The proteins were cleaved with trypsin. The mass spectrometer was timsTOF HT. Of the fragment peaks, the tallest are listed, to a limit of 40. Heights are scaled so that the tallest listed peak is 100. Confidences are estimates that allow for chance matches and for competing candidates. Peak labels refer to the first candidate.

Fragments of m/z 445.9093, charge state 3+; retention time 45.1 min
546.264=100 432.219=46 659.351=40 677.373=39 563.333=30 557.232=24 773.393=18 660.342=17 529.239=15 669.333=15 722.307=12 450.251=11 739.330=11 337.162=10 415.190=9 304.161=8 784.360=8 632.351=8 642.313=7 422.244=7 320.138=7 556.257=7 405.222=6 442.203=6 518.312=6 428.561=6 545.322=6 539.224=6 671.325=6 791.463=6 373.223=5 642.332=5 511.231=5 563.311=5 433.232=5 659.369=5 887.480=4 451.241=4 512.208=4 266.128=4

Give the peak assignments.
546.264 [y4]; 432.219 [y3]; 659.351 [y5]; 677.373 [b6]; 563.333 [b5]; 773.393 [y6]; 660.342 [b6-NH3]; 529.239 [y4-NH3]; 450.251 [b4]; 337.162 [b3]; 415.190 [y3-NH3]; 304.161 [y2]; 642.313 [y5-NH3]; 320.138 [b3-NH3]; 545.322 [b5-H2O]; 659.369 [b6-H2O]; 887.480 [b8-NH3]; 266.128 [b2]

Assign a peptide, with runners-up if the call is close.
QHALLNLNQER
Estimated probability: 0.99

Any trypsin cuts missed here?
No.